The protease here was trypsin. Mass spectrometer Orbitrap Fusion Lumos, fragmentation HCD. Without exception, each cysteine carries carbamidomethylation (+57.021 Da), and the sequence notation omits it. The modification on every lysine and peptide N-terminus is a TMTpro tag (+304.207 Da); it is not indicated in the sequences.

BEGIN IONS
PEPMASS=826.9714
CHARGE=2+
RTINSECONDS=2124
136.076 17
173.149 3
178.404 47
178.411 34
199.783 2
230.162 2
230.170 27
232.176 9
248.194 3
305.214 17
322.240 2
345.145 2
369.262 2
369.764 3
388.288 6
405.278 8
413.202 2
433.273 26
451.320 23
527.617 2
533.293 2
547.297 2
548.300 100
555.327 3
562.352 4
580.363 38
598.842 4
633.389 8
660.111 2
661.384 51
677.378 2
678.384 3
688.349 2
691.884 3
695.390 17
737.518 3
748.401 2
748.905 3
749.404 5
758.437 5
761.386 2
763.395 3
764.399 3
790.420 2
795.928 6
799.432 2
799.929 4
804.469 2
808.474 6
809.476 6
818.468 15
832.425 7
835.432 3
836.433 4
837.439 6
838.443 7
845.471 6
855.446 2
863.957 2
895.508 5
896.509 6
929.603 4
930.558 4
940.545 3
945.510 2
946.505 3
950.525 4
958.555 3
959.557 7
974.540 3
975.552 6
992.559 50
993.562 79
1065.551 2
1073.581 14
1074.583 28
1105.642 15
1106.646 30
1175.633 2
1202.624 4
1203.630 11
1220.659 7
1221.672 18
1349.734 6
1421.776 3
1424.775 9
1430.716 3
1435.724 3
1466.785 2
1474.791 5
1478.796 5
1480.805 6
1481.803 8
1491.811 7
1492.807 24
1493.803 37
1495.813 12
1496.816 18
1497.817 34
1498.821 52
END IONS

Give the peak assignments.
cleaved tag	305.214
a1	405.278
DLPS internal	413.202
b1	433.273
y1	451.320
b2	548.300
y2-H2O	562.352
y2	580.363
a3	633.389
b3	661.384
y3-H2O	677.378
y3	695.390
b4	758.437
y4	808.474
b5	845.471
y5	895.508
a6	930.558
b6-H2O	940.545
b6	958.555
y6-H2O	974.540
y6	992.559
b7	1073.581
y7	1105.642
b8	1202.624
y8	1220.659

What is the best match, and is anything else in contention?
QDLPSLDEK (high, 99%)

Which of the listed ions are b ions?
b1, b2, b3, b4, b5, b6, b7 and b8.

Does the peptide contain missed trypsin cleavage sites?
There are none.

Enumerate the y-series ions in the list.
y1, y2, y3, y4, y5, y6, y7 and y8.